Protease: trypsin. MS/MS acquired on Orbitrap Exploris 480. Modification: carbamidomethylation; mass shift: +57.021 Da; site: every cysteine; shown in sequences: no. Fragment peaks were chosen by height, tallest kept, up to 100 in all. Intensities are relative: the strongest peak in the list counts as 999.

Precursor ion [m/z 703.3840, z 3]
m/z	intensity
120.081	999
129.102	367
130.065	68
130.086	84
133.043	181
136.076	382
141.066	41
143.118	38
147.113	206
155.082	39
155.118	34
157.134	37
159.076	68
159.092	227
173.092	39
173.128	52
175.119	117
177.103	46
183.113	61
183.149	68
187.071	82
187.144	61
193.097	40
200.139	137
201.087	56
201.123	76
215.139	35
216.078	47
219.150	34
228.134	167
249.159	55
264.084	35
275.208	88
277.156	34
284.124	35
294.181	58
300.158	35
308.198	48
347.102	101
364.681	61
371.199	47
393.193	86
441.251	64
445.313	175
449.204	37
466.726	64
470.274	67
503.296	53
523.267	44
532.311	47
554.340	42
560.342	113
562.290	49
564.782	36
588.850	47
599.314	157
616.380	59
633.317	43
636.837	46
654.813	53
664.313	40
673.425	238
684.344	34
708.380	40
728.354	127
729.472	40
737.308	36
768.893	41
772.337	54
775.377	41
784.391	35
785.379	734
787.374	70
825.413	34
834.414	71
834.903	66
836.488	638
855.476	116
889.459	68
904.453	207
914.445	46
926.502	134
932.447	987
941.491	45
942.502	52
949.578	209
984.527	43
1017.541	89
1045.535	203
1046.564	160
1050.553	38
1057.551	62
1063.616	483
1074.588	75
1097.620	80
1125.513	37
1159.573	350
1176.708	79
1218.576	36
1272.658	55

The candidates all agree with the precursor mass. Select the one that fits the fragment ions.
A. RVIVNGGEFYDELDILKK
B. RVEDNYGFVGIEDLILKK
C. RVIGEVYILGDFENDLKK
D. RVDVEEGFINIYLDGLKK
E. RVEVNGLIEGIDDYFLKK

RVDVEEGFINIYLDGLKK, choice D. b and y ions with a match: 2 for A, 2 for B, 2 for C, 26 for D and 2 for E.

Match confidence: 99%
Ion assignments: 120.08 = b2-NH3++ | 129.10 = y1-H2O | 130.09 = y1-NH3 | 136.08 = immonium Y | 147.11 = y1 | 159.08 = int EG-CO | 177.10 = b3-H2O++ | 187.07 = int EG | 200.14 = int IN-CO | 228.13 = int IN | 249.16 = int IY-CO | 275.21 = y2 | 277.16 = int IY | 300.16 = b5++ | 364.68 = b6++ | 371.20 = b3 | 393.19 = b7++ | 445.31 = y4 | 449.20 = int YLDG | 466.73 = b8++ | 470.27 = b4 | 523.27 = b9++ | 532.31 = y9++ | 560.34 = y5 | 588.85 = y10++ | 599.31 = b5 | 636.84 = b11++ | 673.43 = y6 | 728.35 = b6 | 785.38 = b7 | 836.49 = y7 | 904.45 = a8 | 914.45 = b8-H2O | 932.45 = b8 | 949.58 = y8 | 1017.54 = a9 | 1045.54 = b9 | 1063.62 = y9 | 1159.57 = b10 | 1176.71 = y10 | 1272.66 = b11